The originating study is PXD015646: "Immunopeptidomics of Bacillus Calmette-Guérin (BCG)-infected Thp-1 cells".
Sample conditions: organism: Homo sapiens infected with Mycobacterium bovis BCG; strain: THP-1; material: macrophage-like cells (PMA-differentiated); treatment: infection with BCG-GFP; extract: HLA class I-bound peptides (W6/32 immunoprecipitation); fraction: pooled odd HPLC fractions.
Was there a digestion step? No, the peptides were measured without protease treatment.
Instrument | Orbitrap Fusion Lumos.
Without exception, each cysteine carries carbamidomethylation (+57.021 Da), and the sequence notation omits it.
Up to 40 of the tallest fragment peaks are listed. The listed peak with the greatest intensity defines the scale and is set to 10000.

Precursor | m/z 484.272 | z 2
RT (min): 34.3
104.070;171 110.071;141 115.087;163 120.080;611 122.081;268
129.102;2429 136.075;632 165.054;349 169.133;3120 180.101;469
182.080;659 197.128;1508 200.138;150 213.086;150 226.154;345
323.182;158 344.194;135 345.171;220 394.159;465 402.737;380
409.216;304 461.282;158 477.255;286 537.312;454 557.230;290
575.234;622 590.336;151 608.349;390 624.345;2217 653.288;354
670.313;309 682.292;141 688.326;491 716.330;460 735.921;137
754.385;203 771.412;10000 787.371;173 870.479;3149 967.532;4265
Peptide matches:
* PVFSKARY [very high, 99%]
Molecular formula: C46H70N12O11
Protein: Large ribosomal subunit protein uL5 (RPL11, P62913)
Position in protein: 48-55
Measured neutral mass: 966.529 Da
Residues whose order the peaks leave open: A6-R7
Fragment matches: 182.080 [y1+], 409.216 [y3+], 537.312 [y4+], 624.345 [y5+], 771.412 [y6+], 870.479 [y7+], 197.128 [b2+], 344.194 [b3+], 754.385 [y6-NH3+], 169.133 [a2+], 967.532 [precursor+], 200.138 [internal KA], 120.080 [Imm-F], 136.075 [Imm-Y]